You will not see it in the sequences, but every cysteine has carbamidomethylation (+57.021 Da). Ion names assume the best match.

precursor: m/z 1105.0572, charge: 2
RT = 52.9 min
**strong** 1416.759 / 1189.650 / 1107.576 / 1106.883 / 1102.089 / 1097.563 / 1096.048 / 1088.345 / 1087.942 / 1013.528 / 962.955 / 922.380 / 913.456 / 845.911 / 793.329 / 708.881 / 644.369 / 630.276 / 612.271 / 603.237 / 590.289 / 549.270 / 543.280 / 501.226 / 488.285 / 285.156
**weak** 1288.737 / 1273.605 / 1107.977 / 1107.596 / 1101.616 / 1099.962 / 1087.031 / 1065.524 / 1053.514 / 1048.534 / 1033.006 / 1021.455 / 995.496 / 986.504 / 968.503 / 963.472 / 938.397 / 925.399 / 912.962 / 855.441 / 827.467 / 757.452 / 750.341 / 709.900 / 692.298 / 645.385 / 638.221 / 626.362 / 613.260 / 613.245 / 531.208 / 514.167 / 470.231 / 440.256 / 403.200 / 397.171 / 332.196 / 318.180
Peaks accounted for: 318.180 -> y3+ +NGK, 488.285 -> y5+ +GI, 644.369 -> y7+ +GV, 757.452 -> y8+ +L, 1101.616 -> y11+ +KES, 1416.759 -> y14+ +EVS, 708.881 -> y14++, 962.955 -> y18++, 285.156 -> b3+ +NAV, 501.226 -> b5+ +TD, 630.276 -> b6+ +E, 793.329 -> b7+ +Y, 922.380 -> b8+ +E, 1021.455 -> b9+ +V, 827.467 -> y9-NH3+, 612.271 -> b6-H2O+, 613.245 -> b6-NH3+, 1096.048 -> precursor-H2O++
Ranked matches:
- NAVTDEYEVSKESLGVGINGK (0.99)
Modifications: none
Molecular formula: C94H153N25O36
Calculated monoisotopic mass: 2208.0910 Da
Share of listed intensity explained: 43%
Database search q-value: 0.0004
Order taken from the database: N1-V3, T4-D5, K11-S13, G15-V16, G17-I18, N19-K21

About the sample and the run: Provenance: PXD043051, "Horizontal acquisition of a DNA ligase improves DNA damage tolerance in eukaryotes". The sample was taken from Adineta vaga. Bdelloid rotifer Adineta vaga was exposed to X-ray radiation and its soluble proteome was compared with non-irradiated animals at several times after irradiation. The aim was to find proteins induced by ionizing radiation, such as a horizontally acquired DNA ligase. The sample: material: whole animal soluble protein extract. Digested with trypsin. The data come from timsTOF Pro.